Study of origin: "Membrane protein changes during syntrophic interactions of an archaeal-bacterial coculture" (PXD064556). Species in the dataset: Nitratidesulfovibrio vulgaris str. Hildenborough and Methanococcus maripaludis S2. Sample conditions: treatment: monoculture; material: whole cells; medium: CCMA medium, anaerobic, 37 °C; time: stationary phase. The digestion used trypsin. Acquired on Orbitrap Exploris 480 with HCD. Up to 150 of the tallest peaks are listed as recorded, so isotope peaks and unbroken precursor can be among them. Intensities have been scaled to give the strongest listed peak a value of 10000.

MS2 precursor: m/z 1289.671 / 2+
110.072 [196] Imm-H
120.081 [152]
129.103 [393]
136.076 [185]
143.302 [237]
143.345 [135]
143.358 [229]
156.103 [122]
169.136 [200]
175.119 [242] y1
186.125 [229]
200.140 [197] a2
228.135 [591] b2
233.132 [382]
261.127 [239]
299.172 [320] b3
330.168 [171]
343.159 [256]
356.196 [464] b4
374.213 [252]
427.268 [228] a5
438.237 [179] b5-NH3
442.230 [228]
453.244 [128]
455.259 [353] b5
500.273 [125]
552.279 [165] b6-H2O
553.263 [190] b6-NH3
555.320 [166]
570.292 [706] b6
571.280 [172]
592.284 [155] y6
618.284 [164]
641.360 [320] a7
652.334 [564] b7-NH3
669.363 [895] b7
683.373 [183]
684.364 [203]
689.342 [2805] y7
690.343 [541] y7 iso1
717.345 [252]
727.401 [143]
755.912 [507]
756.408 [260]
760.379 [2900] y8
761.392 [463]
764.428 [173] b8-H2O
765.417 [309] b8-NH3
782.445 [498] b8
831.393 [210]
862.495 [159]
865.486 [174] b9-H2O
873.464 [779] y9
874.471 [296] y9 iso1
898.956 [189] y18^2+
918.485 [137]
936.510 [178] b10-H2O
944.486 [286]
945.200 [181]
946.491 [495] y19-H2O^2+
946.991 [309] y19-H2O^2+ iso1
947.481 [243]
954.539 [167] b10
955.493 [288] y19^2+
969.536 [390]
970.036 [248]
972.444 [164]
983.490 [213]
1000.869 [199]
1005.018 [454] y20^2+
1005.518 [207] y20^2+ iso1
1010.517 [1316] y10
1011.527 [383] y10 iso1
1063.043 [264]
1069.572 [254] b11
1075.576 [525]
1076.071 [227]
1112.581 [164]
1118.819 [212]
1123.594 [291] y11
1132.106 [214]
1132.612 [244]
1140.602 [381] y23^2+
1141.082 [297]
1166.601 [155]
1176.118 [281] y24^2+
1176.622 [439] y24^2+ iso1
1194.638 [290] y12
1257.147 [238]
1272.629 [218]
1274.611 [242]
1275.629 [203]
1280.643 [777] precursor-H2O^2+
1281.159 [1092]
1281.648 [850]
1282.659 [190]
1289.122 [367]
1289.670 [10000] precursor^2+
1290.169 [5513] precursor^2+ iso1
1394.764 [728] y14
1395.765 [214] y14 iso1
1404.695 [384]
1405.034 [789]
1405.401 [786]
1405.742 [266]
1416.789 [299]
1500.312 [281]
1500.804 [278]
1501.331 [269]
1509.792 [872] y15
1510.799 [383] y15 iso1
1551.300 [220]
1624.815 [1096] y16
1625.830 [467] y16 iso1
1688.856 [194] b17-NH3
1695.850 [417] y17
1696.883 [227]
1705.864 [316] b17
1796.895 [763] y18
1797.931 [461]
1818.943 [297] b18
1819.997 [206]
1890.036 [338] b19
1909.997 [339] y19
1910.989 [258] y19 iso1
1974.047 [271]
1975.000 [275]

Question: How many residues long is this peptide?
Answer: 26 residues.

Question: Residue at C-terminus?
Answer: It is arginine (R).

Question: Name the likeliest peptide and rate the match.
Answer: NLAGVDVITAN[Deamidated]DLSAIHIAPGTMAGR (confident, 99%)

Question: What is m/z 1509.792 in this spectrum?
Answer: m/z 1509.792: y15, the last 15 residues (DLSAIHIAPGTMAGR), charge 1+.

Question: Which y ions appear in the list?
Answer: y1, y6, y7, y8, y9, y10, y11, y12, y14, y15, y16, y17, y18, y19, y20, y23 and y24.